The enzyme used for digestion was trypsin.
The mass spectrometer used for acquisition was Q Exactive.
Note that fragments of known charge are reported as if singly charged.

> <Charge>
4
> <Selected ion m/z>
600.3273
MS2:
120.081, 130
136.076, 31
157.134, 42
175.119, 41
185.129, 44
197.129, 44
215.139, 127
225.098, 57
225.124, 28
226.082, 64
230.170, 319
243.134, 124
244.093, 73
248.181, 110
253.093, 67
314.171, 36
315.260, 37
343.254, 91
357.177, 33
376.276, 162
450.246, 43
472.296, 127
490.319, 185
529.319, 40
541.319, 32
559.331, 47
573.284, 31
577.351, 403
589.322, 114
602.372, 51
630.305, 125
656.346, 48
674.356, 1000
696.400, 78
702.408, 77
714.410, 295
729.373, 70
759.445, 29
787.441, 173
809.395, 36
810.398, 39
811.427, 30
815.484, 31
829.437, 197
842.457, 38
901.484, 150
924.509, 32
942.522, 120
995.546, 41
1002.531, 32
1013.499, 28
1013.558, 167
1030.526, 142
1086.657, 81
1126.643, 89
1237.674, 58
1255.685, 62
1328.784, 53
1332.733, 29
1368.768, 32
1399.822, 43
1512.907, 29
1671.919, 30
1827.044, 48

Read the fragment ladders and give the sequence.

For precursor m/z 600.3273 and charge 4+: neutral mass 2397.280 Da.

Series: y; read from: C-terminus; start: water plus a proton (19.018):
y1 376.276: +357.258 = K(+229.16)
y2 490.319: +114.043 = N
y3 577.351: +87.032 = S
y4 714.410: +137.059 = H
y5 829.437: +115.027 = D
y6 942.522: +113.085 = L/I
y7 1013.558: +71.036 = A
y8 1126.643: +113.085 = L/I
y9 1255.685: +129.042 = E
y10 1368.768: +113.083 = L/I
Remainder from the last y ion to MH+: 1029.52 = residues left unassigned

b ladder (N-terminus first), start = proton (1.007):
b1 343.254: +342.247 = L/I with the terminal +229.16
b2 472.296: +129.042 = E
b3 559.331: +87.035 = S
b4 674.356: +115.025 = D
b5 787.441: +113.085 = L/I
b6 901.484: +114.043 = N
b7 1030.526: +129.042 = E

[+229.1629]-LESDINELEIALDHSNK[+229.1629], calculated mass 2397.279 Da, is the peptide that was matched. The ladders do not distinguish L from I.

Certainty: high
Peak annotations:
- y1, 376.276
- y2, 490.319
- y3, 577.351
- y4, 714.410
- y5, 829.437
- y6, 942.522
- y7, 1013.558
- y8, 1126.643
- y9, 1255.685
- y10, 1368.768
- b1, 343.254
- b2, 472.296
- b3, 559.331
- b4, 674.356
- b5, 787.441
- b6, 901.484
- b7, 1030.526
- y4-H2O, 696.400
- y5-H2O, 811.427
- y6-H2O, 924.509
- y7-H2O, 995.546
- y9-H2O, 1237.674
- b3-H2O, 541.319
- b4-H2O, 656.346
- b7-NH3, 1013.499
- a1, 315.260
- a5, 759.445
- a7, 1002.531
- int(IA-CO), 157.134
- int(IA), 185.129
- int(EL-CO), 215.139
- int(HS), 225.098
- int(EL-H2O), 225.124
- int(NE-H2O), 226.082
- int(EL), 243.134
- int(NE), 244.093
- int(DH), 253.093
- int(EIA), 314.171
- int(INE), 357.177
- cleaved tag, 230.170